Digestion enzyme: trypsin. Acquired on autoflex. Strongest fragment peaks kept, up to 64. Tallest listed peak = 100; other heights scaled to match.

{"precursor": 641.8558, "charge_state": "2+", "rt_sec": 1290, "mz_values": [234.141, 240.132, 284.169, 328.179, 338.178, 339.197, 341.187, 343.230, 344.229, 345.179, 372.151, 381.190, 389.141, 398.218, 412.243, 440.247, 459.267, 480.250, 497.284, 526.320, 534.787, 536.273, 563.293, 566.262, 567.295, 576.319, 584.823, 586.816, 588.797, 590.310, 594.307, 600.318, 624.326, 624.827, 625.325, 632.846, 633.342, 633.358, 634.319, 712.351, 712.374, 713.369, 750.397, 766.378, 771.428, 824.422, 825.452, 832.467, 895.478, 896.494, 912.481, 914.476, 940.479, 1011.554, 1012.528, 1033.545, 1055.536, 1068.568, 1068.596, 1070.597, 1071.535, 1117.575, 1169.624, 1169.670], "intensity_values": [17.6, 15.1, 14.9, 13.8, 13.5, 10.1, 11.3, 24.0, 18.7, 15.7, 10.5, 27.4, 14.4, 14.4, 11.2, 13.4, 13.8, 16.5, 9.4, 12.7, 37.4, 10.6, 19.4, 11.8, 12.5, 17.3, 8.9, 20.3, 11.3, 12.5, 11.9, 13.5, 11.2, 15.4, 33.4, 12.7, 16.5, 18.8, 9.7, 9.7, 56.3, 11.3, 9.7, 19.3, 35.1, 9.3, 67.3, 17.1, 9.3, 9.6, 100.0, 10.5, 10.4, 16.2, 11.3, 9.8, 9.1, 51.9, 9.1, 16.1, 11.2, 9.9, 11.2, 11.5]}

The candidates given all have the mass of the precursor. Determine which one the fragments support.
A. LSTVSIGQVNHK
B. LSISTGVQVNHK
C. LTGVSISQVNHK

(C)
The counts of b and y ions that match are 4 for A, 4 for B and 10 for C.

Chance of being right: 99%
Ions assigned:
284.17 y2
381.19 y3-NH3
398.22 y3
440.25 b5-H2O
480.25 y4-NH3
497.28 y4
534.79 y10²⁺
576.32 y11-H2O²⁺
632.85 p-H2O²⁺
633.34 p-NH3²⁺
712.37 y6
825.45 y7
895.48 y8-NH3
912.48 y8
1011.55 y9
1068.57 y10
1169.62 y11